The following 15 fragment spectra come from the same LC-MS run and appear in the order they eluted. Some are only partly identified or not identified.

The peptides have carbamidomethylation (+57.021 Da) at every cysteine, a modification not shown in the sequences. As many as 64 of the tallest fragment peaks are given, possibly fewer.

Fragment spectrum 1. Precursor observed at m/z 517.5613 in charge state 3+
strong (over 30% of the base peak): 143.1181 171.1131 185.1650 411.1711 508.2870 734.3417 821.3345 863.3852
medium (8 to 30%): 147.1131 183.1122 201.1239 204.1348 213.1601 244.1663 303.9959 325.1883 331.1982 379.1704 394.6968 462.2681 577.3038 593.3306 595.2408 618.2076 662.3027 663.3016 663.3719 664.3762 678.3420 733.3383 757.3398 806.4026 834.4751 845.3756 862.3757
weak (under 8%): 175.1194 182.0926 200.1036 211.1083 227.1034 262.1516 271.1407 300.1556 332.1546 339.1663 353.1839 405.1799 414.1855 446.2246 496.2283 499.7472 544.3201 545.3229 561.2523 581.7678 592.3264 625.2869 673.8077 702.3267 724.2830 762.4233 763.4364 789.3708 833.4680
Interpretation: M[+15.9949]GPSGGEGLECERR, 90%
Mods: oxidation on M1
Precursor error: +0.5 ppm
Organism: Bos taurus
Order taken from the database: G5-R13
Ion assignments: 175.12 (y1), 581.77 (y10 2+), 625.29 (y11 2+), 673.81 (y12 2+), 702.33 (y13 2+), 496.23 (parent-CH4SO 3+)
Probably mixed in: GLEATDDSPK/2 at m/z 516.75, with 147.11 (y1), 171.11 (b2), 244.17 (y2), 300.16 (b3), 331.20 (y3), 446.22 (y4), 561.25 (y5), 662.30 (y6), 733.34 (y7), 862.38 (y8)

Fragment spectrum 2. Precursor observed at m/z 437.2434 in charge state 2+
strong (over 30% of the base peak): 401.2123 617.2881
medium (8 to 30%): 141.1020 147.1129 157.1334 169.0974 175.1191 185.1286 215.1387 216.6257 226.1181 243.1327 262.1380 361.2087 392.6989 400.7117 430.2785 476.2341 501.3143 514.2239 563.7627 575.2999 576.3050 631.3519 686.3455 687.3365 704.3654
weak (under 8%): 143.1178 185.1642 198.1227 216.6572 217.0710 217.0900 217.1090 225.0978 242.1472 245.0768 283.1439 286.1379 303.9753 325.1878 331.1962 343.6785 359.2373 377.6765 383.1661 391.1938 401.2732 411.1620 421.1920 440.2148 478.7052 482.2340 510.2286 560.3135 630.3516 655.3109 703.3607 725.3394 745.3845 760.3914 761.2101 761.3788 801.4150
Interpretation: LEASAQVR, 75% or LEAEKQR, 10%
The evidence is split between these peptides.
Ion assignments under the best match: 175.12 (y1), 560.31 (y5), 631.35 (y6), 760.39 (y7), 243.13 (b2), 215.14 (a2)

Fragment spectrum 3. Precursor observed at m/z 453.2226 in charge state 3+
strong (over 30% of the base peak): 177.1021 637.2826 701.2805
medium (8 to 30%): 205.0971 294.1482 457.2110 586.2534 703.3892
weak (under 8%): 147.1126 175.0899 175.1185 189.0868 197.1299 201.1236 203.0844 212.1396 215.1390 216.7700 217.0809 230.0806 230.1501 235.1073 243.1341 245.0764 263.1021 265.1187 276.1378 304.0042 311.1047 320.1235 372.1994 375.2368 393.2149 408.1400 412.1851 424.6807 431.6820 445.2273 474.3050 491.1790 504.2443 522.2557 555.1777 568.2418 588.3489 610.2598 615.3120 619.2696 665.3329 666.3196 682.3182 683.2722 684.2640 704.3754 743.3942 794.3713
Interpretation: QETAINIGHSCK, 60% or something else, 40%
Ion assignments: 147.11 (y1), 615.31 (y11 2+), 412.19 (b4-H2O)
Probably mixed in: GFDEYM[+15.9949]K/2 at m/z 453.19, with 205.10 (b2), 294.15 (y2), 320.12 (b3), 457.21 (y3), 586.25 (y4), 701.28 (y5)

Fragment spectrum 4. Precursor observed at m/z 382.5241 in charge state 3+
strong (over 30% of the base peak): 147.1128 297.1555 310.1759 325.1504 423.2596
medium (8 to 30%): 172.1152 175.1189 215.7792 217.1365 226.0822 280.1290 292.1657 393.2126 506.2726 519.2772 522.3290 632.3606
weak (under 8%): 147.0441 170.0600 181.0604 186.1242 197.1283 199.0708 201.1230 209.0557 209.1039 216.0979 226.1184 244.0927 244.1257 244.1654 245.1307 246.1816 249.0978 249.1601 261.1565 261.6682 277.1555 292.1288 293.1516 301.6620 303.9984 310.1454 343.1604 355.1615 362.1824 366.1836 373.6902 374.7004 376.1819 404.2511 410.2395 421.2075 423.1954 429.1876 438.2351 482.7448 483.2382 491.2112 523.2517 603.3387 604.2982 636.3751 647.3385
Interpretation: YQHLLDDNK, 90%
Mods: none
Precursor error: -0.7 ppm
Order taken from the database: Y1-Q2
Ion assignments: 147.11 (y1), 261.16 (y2), 376.18 (y3), 491.21 (y4), 604.30 (y5), 292.13 (b2), 429.19 (b3), 244.13 (y2-NH3), 482.74 (y8-H2O 2+), 483.24 (y8-NH3 2+)

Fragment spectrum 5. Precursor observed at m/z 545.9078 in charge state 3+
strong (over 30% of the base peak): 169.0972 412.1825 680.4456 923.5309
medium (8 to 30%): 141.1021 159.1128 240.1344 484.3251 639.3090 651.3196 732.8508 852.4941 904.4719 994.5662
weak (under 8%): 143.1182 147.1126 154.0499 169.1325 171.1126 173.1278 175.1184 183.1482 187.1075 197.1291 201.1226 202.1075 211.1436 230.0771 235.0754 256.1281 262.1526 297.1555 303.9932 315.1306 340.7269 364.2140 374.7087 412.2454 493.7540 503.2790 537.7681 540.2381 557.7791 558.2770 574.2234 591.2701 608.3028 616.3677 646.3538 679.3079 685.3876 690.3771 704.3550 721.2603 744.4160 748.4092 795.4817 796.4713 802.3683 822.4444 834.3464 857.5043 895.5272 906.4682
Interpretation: AHSDYM[+15.9949]LYVYDSR, 90%
Mods: oxidation on M6
Precursor error: -1.2 ppm
Organism: Bos taurus
Order taken from the database: A1-Y5, Y10-D11
Ion assignments: 175.12 (y1), 262.15 (y2), 540.24 (y4), 639.31 (y5), 802.37 (y6), 574.22 (b5), 721.26 (b6), 834.35 (b7)

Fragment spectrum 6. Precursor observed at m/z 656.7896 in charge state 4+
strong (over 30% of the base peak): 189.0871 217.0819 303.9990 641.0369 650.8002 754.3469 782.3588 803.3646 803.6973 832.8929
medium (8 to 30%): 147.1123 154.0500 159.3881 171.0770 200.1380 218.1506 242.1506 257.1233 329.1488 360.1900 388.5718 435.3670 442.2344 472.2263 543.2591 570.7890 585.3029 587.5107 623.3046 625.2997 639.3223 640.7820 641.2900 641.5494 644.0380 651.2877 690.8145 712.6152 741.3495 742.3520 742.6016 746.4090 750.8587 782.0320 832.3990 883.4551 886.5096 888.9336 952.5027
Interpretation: SEM[+15.9949]EM[+15.9949]AHLYSLCDAAHAQTEVAK, 99%
Mods: oxidation on M3 and oxidation on M5
Precursor error: -2.3 ppm
Organism: Bos taurus
Order taken from the database: S1-E2, E4-H7, S10-L11, D13-A15, A17-V21
Ion assignments: 147.11 (y1), 218.15 (y2), 746.41 (y7), 883.46 (y8), 442.23 (y8 2+), 570.79 (y11 2+), 650.80 (y12 2+), 750.86 (y14 2+), 832.40 (y15 2+), 888.93 (y16 2+), 754.35 (y20 3+), 803.36 (y21 3+), 217.08 (b2), 200.14 (y2-H2O), 742.35 (y14-NH3 2+), 189.09 (a2), 803.70 (y21 3+ isotope)

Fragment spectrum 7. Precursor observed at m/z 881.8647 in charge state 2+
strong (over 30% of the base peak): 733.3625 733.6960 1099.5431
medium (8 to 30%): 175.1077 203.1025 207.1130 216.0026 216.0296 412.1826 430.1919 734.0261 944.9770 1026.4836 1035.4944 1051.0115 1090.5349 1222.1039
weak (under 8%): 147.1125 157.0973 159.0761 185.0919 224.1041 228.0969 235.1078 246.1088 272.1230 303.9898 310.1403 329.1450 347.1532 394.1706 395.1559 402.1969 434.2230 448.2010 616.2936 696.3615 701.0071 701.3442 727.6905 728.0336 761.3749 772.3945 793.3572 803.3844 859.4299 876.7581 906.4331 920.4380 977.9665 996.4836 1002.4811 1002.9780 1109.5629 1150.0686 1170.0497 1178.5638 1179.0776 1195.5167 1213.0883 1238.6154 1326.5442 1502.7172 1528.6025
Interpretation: AYSDMCELTEEASEK, 90%
Mods: only the fixed ones
Precursor error: +4.3 ppm
Organism: Bos taurus
Order taken from the database: A1-Y2, S3-D4, T9-E11, A12-E14
Ion assignments: 147.11 (y1), 434.22 (y4), 793.36 (y7), 906.43 (y8), 1035.49 (y9), 1195.52 (y10), 1326.54 (y11), 1528.60 (y13), 235.11 (b2), 207.11 (a2)

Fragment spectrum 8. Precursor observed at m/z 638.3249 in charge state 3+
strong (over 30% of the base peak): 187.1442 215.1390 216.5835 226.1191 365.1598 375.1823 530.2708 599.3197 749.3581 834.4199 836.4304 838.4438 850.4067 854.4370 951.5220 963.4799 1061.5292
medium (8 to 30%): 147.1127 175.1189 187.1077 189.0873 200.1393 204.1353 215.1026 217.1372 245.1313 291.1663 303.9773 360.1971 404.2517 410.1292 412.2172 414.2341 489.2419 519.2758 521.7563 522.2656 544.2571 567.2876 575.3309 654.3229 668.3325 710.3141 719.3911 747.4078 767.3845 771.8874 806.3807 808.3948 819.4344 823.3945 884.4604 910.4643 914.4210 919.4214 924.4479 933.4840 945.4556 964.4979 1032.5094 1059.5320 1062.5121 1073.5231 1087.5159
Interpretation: STQHLSLSPQDSIDISGK, 99%
Mods: none
Precursor error: -0.5 ppm
Organism: Bos taurus
Order taken from the database: S1-T2, Q3-L5, L7-S8, P9-Q10, S12-I13
Ion assignments: 147.11 (y1), 204.14 (y2), 291.17 (y3), 404.25 (y4), 519.28 (y5), 719.39 (y7), 360.20 (y7 2+), 834.42 (y8), 1059.53 (y10), 530.27 (y10 2+), 189.09 (b2), 567.29 (b5), 654.32 (b6), 854.44 (b8), 187.11 (y2-NH3), 945.46 (y9-NH3), 521.76 (y10-NH3 2+), 836.43 (b8-H2O), 933.48 (b9-H2O), 1061.53 (b10-H2O), 1062.51 (b10-NH3)
Probably mixed in: AGAKPDQIGIITPYEGQR/3 at m/z 638.67, with 175.12 (y1), 489.24 (y4), 668.33 (b7), 749.36 (y6), 838.44 (b9), 850.41 (y7), 951.52 (b10)

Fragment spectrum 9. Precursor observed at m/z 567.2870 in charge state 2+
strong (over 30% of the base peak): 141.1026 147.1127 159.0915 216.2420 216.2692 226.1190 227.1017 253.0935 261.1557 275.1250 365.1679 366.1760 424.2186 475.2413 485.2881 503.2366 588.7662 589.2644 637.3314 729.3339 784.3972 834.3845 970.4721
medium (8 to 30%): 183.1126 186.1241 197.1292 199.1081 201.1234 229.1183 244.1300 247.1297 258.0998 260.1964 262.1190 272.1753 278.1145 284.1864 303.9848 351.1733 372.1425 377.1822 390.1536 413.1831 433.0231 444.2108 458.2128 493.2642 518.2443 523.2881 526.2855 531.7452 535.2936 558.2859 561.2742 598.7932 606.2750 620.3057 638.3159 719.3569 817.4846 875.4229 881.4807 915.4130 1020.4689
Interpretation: HDDYLVMLK, 40% or DHDVM[+15.9949]LFLK, 20% or something else, 40%
The evidence is split between these peptides.
Ion assignments under the best match: 147.11 (y1), 260.20 (y2), 881.48 (y7), 253.09 (b2), 558.29 (parent-H2O 2+)
Probably mixed in: LDHHPEWFNVYNK/3 at m/z 566.94, with 229.12 (b2), 261.16 (y2), 366.18 (b3), 424.22 (y3), 503.24 (b4), 523.29 (y4), 637.33 (y5), 729.33 (b6), 784.40 (y6), 915.41 (b7), 970.47 (y7)

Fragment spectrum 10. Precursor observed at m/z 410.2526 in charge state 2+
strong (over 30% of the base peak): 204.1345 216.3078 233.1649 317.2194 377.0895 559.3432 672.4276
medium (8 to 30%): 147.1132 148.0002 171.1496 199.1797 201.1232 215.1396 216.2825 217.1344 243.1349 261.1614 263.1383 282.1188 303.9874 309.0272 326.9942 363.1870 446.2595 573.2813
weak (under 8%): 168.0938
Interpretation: FLLEIGK, 99%
Mods: none
Precursor error: +0.6 ppm
Organism: Bos taurus
Order taken from the database: none
Ion assignments: 147.11 (y1), 204.13 (y2), 317.22 (y3), 446.26 (y4), 559.34 (y5), 672.43 (y6), 261.16 (b2), 233.16 (a2), 215.14 (LE-CO internal), 243.13 (LE internal)

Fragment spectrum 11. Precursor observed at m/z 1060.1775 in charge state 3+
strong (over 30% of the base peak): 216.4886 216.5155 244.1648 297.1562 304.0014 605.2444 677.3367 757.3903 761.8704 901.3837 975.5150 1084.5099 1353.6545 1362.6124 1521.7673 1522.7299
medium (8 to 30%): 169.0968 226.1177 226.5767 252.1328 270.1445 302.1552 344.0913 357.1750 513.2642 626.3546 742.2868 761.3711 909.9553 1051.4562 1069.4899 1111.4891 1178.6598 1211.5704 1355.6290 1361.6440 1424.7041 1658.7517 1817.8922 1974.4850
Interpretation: IQDVGLMPM[+15.9949]GGM[+15.9949]VPGAAPAPTAPEAAEEDVPK, 90%
Mods: oxidation on M9 and oxidation on M12
Precursor error: +2.3 ppm
Organism: Bos taurus
Order taken from the database: I1-D3, V4-G5, P8-V13, P14-A17, P20-A22, P23-V30, P31-K32
Ion assignments: 244.16 (y2), 1084.51 (y10), 1353.65 (y13), 677.34 (y13 2+), 1424.70 (y14), 1521.77 (y15), 761.37 (y15 2+), 1817.89 (y19), 1211.57 (y25 2+), 357.18 (b3), 513.26 (b5), 626.35 (b6), 757.39 (b7), 1361.64 (b13), 226.12 (PGA internal), 252.13 (APT-H2O internal), 270.14 (APT internal), 297.16 (PGAA internal), 302.16 (GLM internal), 605.24 (PM[+15.9949]GGM[+15.9949]V internal)

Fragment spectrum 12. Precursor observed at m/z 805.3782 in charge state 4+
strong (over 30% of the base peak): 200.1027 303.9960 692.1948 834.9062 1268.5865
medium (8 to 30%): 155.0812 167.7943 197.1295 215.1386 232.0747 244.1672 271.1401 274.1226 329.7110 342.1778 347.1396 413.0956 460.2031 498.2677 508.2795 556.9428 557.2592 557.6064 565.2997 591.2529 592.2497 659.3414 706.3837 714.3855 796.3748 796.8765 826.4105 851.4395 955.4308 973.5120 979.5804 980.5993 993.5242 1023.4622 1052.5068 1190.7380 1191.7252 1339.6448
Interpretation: AAMFPETLDEGM[+15.9949]QIPSTQFDAAHPTNVQR, 55% or something else, 45%
Ion assignments: 714.39 (y6), 851.44 (y7), 993.52 (y9), 834.91 (y15 2+), 556.94 (y15 3+), 274.12 (b3)

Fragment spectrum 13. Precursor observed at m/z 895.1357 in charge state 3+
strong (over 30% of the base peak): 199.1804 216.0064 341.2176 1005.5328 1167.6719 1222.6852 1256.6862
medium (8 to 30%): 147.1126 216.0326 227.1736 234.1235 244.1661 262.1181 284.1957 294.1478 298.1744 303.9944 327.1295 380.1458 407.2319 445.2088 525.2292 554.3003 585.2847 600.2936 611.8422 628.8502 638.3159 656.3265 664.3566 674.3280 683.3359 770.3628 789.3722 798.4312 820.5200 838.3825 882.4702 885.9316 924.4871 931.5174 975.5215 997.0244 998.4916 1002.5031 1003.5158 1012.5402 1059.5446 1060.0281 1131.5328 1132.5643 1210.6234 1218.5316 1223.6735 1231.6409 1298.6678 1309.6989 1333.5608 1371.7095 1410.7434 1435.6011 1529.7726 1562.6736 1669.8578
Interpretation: AASTTELPPEYLTSPLSQQSQLPPK, 90%
Mods: none
Precursor error: +3.7 ppm
Organism: Bos taurus
Order taken from the database: A1-L7, P8-L12, P15-L16, S17-L22
Ion assignments: 147.11 (y1), 244.17 (y2), 341.22 (y3), 1012.54 (y9), 1222.69 (y11), 611.84 (y11 2+), 1309.70 (y12), 1410.74 (y13), 1005.53 (y18 2+), 674.33 (b7), 1669.86 (y15-NH3), 997.02 (y18-NH3 2+), 656.33 (b7-H2O), 298.17 (SPL internal)

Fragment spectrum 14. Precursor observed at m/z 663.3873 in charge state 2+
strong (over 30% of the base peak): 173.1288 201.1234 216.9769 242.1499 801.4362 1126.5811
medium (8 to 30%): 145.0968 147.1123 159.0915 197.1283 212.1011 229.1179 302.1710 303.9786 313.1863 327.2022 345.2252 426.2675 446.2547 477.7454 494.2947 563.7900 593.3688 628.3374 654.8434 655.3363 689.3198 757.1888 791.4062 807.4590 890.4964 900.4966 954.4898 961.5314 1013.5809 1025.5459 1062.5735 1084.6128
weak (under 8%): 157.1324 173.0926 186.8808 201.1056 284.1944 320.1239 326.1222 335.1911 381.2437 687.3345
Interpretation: AAVAIVPLLSEDK, 90%
Mods: none
Precursor error: -0.1 ppm
Organism: Bos taurus
Order taken from the database: A1-V3, P7-D12
Ion assignments: 147.11 (y1), 801.44 (y7), 900.50 (y8), 1013.58 (y9), 1084.61 (y10), 242.15 (b3), 313.19 (b4), 426.27 (b5), 284.19 (VAI internal)
Probably mixed in: TVTAM[+15.9949]DVVYALK/2 at m/z 663.85, with 201.12 (b2), 302.17 (b3), 494.29 (y4), 807.46 (y7), 954.49 (y8), 1126.58 (y10)

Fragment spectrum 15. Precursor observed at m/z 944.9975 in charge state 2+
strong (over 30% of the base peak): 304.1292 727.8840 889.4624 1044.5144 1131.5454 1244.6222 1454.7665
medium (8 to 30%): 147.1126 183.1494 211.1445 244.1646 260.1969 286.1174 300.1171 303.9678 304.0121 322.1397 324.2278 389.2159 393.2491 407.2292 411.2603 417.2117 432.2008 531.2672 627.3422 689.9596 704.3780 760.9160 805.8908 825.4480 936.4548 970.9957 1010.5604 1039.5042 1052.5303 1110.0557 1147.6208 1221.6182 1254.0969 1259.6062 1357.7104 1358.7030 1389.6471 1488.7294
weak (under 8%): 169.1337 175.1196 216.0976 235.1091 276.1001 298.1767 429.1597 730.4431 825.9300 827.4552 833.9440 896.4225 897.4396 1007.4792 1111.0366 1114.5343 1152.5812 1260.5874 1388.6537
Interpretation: FSSLPLLSPSLTDVPCR, 99%
Mods: only the fixed ones
Precursor error: +2.1 ppm
Organism: Bos taurus
Order taken from the database: F1-S2, P9-D13, P15-C16
Ion assignments: 175.12 (y1), 432.20 (y3), 531.27 (y4), 1044.51 (y9), 1131.55 (y10), 1244.62 (y11), 1357.71 (y12), 1454.77 (y13), 727.88 (y13 2+), 235.11 (b2), 322.14 (b3), 1358.70 (b13), 1114.53 (y10-NH3), 304.13 (b3-H2O), 417.21 (b4-H2O), 627.34 (b6-H2O), 827.46 (b8-H2O), 183.15 (LP-CO internal), 211.14 (LP internal), 298.18 (SLP internal), 324.23 (LPL internal), 411.26 (SLPL internal)

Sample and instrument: The biological source of the sample is Bos taurus. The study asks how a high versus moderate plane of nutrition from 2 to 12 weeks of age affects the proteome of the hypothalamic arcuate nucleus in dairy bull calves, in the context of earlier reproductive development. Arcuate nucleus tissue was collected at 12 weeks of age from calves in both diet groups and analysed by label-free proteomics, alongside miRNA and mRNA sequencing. Tissue homogenised with beads, protein extracted and digested with the PreOmics iST kit; peptides in 3% acetonitrile/0.1% formic acid analysed by label-free nanoLC-MS/MS on an M-Class UPLC coupled to a Q Exactive HF-X; MaxQuant/Andromeda search. Sample conditions: material: hypothalamic arcuate nucleus. Digest: trypsin. How were the ions fragmented? By HCD.